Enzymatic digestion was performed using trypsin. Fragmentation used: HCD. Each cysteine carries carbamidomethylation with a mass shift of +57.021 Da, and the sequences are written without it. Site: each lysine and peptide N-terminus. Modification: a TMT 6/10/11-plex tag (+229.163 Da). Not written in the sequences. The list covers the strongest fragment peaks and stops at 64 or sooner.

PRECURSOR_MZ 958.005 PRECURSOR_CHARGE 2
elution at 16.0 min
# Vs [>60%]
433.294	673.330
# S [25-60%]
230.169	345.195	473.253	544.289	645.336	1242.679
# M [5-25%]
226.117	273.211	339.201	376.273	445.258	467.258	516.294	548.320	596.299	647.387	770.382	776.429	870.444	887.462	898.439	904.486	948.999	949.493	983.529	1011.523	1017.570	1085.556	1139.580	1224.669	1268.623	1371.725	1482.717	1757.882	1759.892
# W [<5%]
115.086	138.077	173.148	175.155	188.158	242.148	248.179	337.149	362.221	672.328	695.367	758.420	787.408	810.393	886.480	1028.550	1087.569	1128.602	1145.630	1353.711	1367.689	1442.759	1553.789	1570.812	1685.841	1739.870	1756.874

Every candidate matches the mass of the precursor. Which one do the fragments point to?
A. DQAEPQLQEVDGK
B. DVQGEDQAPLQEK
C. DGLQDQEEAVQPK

Pick A, DQAEPQLQEVDGK.

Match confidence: 99%
Peak labels: 226.117: internal PQ, 230.169: intact tag, 242.148: internal QL, 339.201: internal PQL, 345.195: b1, 376.273: y1, 433.294: y2, 445.258: a2, 467.258: internal PQLQ, 473.253: b2, 516.294: a3, 544.289: b3, 548.320: y3, 596.299: internal PQLQE, 645.336: a4, 647.387: y4, 673.330: b4, 695.367: internal PQLQEV, 758.420: y5-18, 770.382: b5, 776.429: y5, 870.444: a6, 886.480: y6-18, 887.462: y6-17, 898.439: b6, 904.486: y6, 948.999: precursor-18^2+, 949.493: precursor-17^2+, 983.529: a7, 1011.523: b7, 1017.570: y7, 1128.602: y8-17, 1139.580: b8, 1145.630: y8, 1224.669: y9-18, 1242.679: y9, 1268.623: b9, 1353.711: y10-18, 1367.689: b10, 1371.725: y10, 1442.759: y11, 1482.717: b11, 1553.789: y12-17, 1570.812: y12